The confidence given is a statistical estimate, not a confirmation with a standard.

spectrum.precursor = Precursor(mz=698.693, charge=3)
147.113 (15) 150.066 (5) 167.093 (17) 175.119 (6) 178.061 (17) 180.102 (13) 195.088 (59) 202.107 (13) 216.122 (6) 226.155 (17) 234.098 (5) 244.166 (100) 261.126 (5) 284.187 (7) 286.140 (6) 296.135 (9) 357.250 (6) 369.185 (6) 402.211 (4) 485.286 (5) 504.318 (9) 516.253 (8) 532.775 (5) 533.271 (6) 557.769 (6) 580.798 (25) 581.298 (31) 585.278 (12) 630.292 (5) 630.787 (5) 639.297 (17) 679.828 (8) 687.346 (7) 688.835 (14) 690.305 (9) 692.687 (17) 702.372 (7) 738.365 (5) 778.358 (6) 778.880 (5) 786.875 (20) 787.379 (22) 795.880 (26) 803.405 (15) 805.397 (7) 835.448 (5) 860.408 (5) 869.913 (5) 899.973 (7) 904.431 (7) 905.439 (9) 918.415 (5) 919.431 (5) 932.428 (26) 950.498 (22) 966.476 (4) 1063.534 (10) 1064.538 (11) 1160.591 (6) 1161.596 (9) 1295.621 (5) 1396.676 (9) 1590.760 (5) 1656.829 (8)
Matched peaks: 147.113 is y1 | 244.166 is y2 | 357.250 is y3 | 504.318 is y4 | 835.448 is y14++ | 899.973 is y15++ | 950.498 is y16++ | 195.088 is b2 | 296.135 is b3 | 557.769 is b10++ | 639.297 is b11++ | 688.835 is b12++ | 738.365 is b13++ | 1590.760 is b14 | 795.880 is b14++ | 226.155 is y2-H2O | 630.292 is b11-H2O++ | 630.787 is b11-NH3++ | 679.828 is b12-H2O++ | 786.875 is b14-H2O++ | 860.408 is b15-H2O++ | 167.093 is a2 | 692.687 is p-H2O+++ | 787.379 is b14-H2O++ M+1
Match: GHTELYRGAEYVVDFLPK
How sure: 99%
Molecular formula: C97H144N24O28
Theoretical neutral mass: 2093.0582 Da
Intensity explained: 54%
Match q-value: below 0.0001
Stretches of unproven order: G1-H2, L5-E10

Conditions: The sample was digested using trypsin. Recorded with HCD fragmentation (instrument: Q Exactive HF-X).